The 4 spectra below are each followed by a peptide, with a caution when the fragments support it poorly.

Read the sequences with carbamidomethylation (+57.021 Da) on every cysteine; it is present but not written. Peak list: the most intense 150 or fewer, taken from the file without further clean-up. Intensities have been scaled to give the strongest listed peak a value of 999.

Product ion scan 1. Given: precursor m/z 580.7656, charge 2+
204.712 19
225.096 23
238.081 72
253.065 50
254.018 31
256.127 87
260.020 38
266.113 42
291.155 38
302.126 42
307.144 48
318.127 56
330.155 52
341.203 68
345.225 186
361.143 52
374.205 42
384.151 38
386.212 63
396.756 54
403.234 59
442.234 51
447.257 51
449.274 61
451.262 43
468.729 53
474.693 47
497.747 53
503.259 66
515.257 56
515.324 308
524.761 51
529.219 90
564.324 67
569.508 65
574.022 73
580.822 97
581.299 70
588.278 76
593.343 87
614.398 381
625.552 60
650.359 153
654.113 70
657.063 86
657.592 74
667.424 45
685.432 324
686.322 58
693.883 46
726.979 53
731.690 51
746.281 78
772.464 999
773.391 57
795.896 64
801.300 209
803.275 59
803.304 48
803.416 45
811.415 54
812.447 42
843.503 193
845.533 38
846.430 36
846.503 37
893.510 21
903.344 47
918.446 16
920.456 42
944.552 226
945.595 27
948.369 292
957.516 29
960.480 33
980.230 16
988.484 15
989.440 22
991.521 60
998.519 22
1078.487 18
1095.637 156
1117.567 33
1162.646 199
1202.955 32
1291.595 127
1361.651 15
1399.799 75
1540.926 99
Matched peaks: 307.144 y2+ | 801.300 y6+ | 948.369 y7+ | 474.693 y7++
Proposed peptide: LVFGYNCCK
Est. probability: 45%
Competing matches: nothing close

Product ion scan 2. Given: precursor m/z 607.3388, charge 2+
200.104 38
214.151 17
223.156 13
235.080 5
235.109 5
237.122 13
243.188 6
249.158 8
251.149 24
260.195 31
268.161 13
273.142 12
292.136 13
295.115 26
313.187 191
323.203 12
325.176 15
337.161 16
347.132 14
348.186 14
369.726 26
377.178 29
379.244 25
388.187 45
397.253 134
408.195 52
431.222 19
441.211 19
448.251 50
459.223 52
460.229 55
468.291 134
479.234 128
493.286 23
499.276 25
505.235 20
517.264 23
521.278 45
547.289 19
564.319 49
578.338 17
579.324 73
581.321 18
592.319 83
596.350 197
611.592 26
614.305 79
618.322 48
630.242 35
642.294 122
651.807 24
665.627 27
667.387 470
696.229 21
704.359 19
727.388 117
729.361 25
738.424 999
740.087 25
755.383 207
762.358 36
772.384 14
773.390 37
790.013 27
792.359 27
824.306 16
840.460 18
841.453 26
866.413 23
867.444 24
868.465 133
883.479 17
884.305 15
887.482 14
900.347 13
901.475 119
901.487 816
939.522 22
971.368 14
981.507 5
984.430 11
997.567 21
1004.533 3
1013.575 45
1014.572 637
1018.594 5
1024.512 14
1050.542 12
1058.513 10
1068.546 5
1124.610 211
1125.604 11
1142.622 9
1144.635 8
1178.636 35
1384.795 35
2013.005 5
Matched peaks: 260.195 y2+ | 397.253 y3+ | 468.291 y4+ | 596.350 y5+ | 667.387 y6+ | 738.424 y7+ | 901.487 y8+ | 1014.572 y9+ | 1142.622 y10+ | 200.104 b2+ | 313.187 b3+ | 547.289 b5+ | 618.322 b6+ | 379.244 y3-H2O+ | 579.324 y5-NH3+ | 499.276 y9-NH3++ | 459.223 b4-NH3+ | 729.361 b7-NH3+ | 1050.542 b10-NH3+ | 223.156 int HL-CO | 235.109 int YA | 251.149 int HL | 337.161 int QAH | 408.195 int AQAH
Proposed peptide: AQLYAAQAHLK
Est. probability: 99%
Competing matches: nothing close
Modifications: none
From protein: Nuclear autoantigenic sperm protein (Nasp, Q99MD9)

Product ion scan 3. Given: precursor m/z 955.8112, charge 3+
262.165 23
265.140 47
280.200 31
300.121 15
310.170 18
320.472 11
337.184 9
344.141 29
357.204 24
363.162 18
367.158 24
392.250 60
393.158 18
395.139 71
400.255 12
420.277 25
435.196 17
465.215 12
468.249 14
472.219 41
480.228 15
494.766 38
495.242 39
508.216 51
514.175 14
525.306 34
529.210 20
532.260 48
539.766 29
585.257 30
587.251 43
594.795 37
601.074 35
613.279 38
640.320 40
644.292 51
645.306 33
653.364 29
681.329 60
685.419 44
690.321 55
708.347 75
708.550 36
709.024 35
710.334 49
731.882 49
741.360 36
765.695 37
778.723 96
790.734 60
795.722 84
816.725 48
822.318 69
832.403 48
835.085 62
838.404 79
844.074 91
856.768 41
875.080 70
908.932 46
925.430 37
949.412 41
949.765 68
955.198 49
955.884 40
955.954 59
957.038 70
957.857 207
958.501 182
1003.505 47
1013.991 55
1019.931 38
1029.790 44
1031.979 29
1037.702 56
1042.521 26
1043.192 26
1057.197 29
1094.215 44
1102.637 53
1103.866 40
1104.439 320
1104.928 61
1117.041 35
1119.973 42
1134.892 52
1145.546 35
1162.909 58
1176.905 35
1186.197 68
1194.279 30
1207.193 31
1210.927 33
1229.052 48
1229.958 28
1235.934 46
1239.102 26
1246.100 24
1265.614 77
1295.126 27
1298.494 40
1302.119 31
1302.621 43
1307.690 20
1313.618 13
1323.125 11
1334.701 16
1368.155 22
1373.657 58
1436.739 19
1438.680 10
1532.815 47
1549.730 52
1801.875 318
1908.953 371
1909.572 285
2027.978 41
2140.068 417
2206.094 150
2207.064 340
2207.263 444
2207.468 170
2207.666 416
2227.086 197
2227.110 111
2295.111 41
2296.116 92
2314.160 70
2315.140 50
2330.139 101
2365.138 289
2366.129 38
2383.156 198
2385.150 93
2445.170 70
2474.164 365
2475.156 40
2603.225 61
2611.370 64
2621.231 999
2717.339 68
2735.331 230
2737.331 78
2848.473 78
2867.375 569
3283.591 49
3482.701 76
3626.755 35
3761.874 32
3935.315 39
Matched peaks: no ion series assigned
Proposed peptide: no peptide assigned

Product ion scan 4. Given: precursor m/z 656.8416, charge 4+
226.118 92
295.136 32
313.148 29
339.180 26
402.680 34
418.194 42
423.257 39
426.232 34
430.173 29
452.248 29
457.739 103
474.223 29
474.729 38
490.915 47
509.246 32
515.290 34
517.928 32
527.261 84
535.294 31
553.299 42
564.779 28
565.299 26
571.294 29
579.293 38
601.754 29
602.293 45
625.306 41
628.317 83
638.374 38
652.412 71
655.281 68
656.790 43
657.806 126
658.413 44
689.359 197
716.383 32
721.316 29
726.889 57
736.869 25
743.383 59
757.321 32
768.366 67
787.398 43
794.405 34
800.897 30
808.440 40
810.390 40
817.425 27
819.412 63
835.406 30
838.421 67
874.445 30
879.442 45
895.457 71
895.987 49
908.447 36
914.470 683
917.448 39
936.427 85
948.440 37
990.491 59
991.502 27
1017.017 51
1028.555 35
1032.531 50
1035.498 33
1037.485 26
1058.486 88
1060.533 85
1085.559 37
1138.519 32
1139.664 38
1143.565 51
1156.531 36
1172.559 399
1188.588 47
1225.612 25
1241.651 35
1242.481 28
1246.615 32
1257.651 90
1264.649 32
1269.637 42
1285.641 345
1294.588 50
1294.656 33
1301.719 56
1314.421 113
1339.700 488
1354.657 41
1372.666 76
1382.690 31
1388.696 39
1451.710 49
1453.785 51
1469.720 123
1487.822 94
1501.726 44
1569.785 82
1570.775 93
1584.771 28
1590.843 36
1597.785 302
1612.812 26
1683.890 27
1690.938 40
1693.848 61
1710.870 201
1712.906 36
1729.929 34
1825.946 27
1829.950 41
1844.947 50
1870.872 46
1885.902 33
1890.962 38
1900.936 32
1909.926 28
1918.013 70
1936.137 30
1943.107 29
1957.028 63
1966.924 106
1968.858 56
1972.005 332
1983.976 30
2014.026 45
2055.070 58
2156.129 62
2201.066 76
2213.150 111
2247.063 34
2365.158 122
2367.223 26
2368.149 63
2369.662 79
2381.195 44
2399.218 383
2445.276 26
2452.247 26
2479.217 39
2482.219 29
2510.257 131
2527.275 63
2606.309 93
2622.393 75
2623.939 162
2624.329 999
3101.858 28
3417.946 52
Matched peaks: 423.257 y3+ | 689.359 y5+ | 817.425 y6+ | 914.470 y7+ | 457.739 y7++ | 1339.700 y11+ | 726.889 y12++ | 1918.013 y16+ | 2055.070 y17+ | 2156.129 y18+ | 2213.150 y19+ | 2399.218 y20+ | 2527.275 y21+ | 226.118 b2+ | 418.194 b7++ | 936.427 b8+ | 1035.498 b9+ | 1172.559 b10+ | 1285.641 b11+ | 1382.690 b12+ | 1469.720 b13+ | 1597.785 b14+ | 1710.870 b15+ | 2365.158 b20+ | 1225.612 y10-NH3+ | 2381.195 y20-H2O+ | 2510.257 y21-NH3+ | 509.246 b9-H2O++ | 1451.710 b13-H2O+ | 1693.848 b15-NH3+ | 895.457 b16-H2O++ | 1257.651 a11+ | 1569.785 a14+ | 2624.329 precursor+ | 313.148 int PSQ | 426.232 int LPSQ | 430.173 int HEY | 655.281 int PQHEY | 768.366 int PQHEYL | 1570.775 a14+ iso1
Proposed peptide: PQWGTHQTVHLPSQLPQHEYLK
Est. probability: 99%
Competing matches: nothing close
Modifications: none
From protein: Pre-mRNA-processing-splicing factor 8 (Prpf8, Q99PV0)

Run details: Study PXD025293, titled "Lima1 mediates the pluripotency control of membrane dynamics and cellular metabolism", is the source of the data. The sample analysed here came from Mus musculus. Protease: trypsin. Recorded on timsTOF Pro. The software merged each recognised isotope cluster into one peak at charge 1.